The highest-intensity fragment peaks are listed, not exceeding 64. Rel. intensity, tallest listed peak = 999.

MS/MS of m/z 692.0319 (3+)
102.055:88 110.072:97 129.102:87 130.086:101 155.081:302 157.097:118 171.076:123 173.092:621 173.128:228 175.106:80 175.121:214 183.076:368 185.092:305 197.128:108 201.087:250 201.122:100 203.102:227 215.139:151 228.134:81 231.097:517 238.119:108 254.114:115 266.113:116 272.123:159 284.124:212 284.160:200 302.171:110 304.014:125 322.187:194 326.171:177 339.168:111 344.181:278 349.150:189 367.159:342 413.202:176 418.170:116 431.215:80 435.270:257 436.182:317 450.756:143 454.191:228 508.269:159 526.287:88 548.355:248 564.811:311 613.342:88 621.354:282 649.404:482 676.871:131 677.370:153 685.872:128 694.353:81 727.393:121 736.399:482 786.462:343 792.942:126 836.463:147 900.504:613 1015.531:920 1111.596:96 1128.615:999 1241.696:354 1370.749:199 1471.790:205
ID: EATTSLTEILDNHTLLFR (0.99)
Formula: C91H148N24O31
Theoretical neutral mass: 2073.0742 Da
Mass error: -0.2 ppm
Protein match: MotA/TolQ/ExbB proton channel domain-containing protein (HCBAA847_1200, A0AAI8MNA7)
Residues: 362-379
Measured neutral mass: 2073.074 Da
Ions assigned:
102.055 88 a1+
110.072 97 immonium H
129.102 87 ?
130.086 101 ?
155.081 302 ?
157.097 118 ?
171.076 123 ?
173.092 621 a2+
173.128 228 SL-CO internal
175.106 80 TT-CO internal
175.121 214 y1+
183.076 368 b2-H2O+
185.092 305 TT-H2O internal
197.128 108 LT-H2O internal
201.087 250 b2+
201.122 100 SL internal
203.102 227 TT internal
215.139 151 LT internal
228.134 81 ?
231.097 517 TE internal
238.119 108 ?
254.114 115 ?
266.113 116 ?
272.123 159 ?
284.124 212 b3-H2O+
284.160 200 TSL-H2O internal
302.171 110 TSL internal
304.014 125 ?
322.187 194 y2+
326.171 177 LTE-H2O internal
339.168 111 ?
344.181 278 LTE internal
349.150 189 ?
367.159 342 ?
413.202 176 ?
418.170 116 ?
431.215 80 SLTE internal
435.270 257 y3+
436.182 317 ?
450.756 143 y7++
454.191 228 ?
508.269 159 y8++
526.287 88 ?
548.355 248 y4+
564.811 311 y9++
613.342 88 ?
621.354 282 y10++
649.404 482 y5+
676.871 131 y11-H2O++
677.370 153 y11-H2O++ 13C
685.872 128 y11++
694.353 81 ?
727.393 121 y12-H2O++
736.399 482 y12++
786.462 343 y6+
792.942 126 y13++
836.463 147 y14++
900.504 613 y7+
1015.531 920 y8+
1111.596 96 y9-NH3+
1128.615 999 y9+
1241.696 354 y10+
1370.749 199 y11+
1471.790 205 y12+

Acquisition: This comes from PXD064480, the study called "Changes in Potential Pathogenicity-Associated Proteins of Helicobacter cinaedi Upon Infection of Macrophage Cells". Sample: Helicobacter cinaedi CCUG 18818 = ATCC BAA-847. Experimental condition: strain: ATCC BAA-847. Proteolysis: trypsin. Instrument: Q Exactive HF.